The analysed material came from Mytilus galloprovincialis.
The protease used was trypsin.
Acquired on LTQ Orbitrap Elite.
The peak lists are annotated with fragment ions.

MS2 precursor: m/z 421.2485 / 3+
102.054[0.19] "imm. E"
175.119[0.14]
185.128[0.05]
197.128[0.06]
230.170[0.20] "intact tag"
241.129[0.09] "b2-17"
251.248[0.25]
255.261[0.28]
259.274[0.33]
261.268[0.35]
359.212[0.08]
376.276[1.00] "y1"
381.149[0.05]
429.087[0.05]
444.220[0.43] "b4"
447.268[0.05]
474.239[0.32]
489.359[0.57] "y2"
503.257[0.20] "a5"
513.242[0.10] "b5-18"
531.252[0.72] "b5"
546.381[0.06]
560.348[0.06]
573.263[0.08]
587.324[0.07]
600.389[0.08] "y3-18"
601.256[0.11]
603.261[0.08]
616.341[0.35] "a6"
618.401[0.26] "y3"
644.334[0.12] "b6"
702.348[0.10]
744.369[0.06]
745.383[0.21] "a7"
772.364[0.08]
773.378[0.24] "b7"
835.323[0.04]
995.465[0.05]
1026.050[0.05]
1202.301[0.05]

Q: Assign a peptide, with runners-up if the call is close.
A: TRADSIELK[+229.1629] (0.99)

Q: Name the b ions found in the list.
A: b4, b5, b6 and b7.

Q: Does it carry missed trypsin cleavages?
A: 1 left uncut: after R2.

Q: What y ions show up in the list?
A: y1, y2 and y3.

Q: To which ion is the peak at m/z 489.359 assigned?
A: It is y2 at m/z 489.359: the last 2 residues (LK), charge 1+.